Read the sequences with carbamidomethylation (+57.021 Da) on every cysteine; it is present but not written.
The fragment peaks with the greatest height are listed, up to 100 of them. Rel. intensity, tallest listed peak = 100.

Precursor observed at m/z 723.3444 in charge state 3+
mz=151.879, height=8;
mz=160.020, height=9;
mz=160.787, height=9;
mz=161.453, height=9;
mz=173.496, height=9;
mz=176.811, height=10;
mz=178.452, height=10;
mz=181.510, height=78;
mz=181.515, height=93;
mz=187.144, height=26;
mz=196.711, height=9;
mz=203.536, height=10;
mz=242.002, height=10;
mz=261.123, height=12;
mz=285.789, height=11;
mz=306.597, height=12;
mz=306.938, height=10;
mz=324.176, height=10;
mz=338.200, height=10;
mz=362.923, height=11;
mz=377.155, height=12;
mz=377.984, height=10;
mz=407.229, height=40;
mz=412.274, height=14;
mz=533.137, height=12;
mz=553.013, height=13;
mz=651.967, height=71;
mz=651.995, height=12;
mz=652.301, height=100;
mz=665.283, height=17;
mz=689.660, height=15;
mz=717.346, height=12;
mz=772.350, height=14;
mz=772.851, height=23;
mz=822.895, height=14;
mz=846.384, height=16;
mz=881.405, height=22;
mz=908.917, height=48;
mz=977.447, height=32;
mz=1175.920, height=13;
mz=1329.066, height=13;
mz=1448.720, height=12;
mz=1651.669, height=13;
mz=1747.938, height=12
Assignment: TLHGDHERFESAYFAPYK
How sure: 90%
Mass error: -0.4 ppm
Explained intensity: 45%
Cleavages seen: 6 of 17
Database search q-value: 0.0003
Taxon: Chlamydomonas reinhardtii
Precursor neutral mass: 2167.011 Da
Order not fixed by the main ion series: G4-D5, H6-Y13, F14-A15, P16-K18
Annotated peaks:
y16+++ 13C	652.301
y16+++	651.967
y15++	908.917
y3	407.229
y16++	977.447
a2	187.144
b13++ 13C	772.851
b15++	881.405
y17+++	689.660
y13++	822.895
b13++	772.350
p-H2O+++	717.346

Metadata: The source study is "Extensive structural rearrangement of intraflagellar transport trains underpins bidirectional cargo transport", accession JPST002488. Sample species: Chlamydomonas reinhardtii. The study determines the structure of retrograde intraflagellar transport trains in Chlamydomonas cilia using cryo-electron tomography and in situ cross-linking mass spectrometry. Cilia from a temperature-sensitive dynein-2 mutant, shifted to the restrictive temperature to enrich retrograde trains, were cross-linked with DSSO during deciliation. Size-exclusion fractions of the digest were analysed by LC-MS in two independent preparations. Sample details: strain: CC-4422 (dhc1b-3, mt+); genotype: dhc1b-3 temperature-sensitive dynein-2 heavy chain mutant; material: cilia; treatment: 34 °C for 10 hours, in situ DSSO cross-linking; medium: Tris-acetate-phosphate (TAP); extract: DSSO cross-linked peptides, size exclusion chromatography fraction; fraction: SEC B12. Protease used: trypsin. The instrument was Orbitrap Eclipse.